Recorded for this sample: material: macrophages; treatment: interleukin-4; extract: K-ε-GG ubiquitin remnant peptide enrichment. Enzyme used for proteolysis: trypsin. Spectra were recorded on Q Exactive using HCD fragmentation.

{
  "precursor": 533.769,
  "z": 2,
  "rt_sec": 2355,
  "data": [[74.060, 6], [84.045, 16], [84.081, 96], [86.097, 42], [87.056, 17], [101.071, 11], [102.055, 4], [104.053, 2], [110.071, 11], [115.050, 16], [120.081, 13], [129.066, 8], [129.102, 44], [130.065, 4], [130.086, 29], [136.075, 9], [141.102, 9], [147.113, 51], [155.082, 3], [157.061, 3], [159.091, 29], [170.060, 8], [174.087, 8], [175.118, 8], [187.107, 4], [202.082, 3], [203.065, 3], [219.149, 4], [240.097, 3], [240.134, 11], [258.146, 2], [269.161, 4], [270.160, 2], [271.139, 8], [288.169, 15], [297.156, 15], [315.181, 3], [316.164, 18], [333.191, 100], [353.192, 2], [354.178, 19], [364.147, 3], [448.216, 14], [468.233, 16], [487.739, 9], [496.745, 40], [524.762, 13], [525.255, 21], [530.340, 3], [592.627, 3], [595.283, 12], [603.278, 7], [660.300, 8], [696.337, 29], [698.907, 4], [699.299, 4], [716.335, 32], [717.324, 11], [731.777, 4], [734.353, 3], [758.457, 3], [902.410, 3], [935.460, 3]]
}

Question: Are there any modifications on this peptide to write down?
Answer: Yes - a diglycine remnant of ubiquitin on K2.

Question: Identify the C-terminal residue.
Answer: Lysine [K].

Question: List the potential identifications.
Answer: QK[+114.0429]TFDWK (confidence 0.99)

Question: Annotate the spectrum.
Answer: [(333.191, "y2"), (84.081, "immonium K-NH3"), (147.113, "y1"), (129.102, "y1-H2O"), (716.335, "b5-H2O"), (696.337, "y5"), (130.086, "y1-NH3"), (159.091, "immonium W"), (525.255, "p-NH3²⁺"), (354.178, "b2-NH3"), (316.164, "y2-NH3"), (84.045, "immonium Q-NH3"), (448.216, "y3"), (120.081, "immonium F"), (524.762, "p-H2O²⁺"), (595.283, "y4"), (717.324, "b5-NH3"), (101.071, "a1"), (74.060, "immonium T"), (902.410, "b6-H2O"), (364.147, "TFD internal"), (315.181, "y2-H2O"), (734.353, "b5"), (353.192, "b2-H2O")]

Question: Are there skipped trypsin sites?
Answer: No site was missed.

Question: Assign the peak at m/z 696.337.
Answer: The ion observed at m/z 696.337 is y5. It represents the last 5 residues (TFDWK), charge 1+.

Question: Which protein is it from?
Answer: Src-like-adapter (Sla, Q60898), residues 201 to 207.